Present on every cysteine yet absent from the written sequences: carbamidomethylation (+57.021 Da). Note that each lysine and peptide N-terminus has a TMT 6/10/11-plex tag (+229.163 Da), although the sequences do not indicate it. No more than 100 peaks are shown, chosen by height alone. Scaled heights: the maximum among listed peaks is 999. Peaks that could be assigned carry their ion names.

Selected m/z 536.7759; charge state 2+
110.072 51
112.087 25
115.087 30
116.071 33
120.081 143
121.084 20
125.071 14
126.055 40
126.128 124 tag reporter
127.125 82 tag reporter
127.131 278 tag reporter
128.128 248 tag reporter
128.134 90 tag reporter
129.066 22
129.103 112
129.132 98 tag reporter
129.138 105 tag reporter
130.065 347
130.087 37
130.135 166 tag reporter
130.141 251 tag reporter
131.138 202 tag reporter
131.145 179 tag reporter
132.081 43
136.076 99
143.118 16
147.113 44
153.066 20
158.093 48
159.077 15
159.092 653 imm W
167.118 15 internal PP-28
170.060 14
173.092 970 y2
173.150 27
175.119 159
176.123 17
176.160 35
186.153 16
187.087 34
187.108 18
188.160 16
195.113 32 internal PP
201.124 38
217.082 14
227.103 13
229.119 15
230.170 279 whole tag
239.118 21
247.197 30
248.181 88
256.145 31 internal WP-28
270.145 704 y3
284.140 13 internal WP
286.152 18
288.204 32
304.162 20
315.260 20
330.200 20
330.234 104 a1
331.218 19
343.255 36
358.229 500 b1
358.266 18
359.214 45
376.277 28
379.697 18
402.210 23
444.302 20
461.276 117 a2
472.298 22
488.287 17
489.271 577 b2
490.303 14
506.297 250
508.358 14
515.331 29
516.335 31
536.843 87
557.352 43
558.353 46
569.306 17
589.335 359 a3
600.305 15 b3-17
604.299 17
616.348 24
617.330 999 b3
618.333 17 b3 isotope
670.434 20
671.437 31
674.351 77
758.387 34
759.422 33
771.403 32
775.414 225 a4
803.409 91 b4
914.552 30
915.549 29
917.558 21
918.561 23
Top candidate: QMQWPPG (70%) or another sequence or form (30%)

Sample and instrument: The specimen is from Drosophila melanogaster. iPOND (isolation of proteins on nascent DNA) coupled to TMT quantitative proteomics was used to identify replication fork-associated proteins in post-MZT Drosophila embryos and cultured S2 cells. EdU pulse-labelled samples were compared with thymidine chase controls across biological replicates multiplexed in one TMT experiment per system. Experimental condition: extract: iPOND streptavidin pull-down of EdU-labelled nascent chromatin; multiplexed conditions: EdU pulse and thymidine chase replicates. Cleaved with trypsin. Fragmentation by HCD.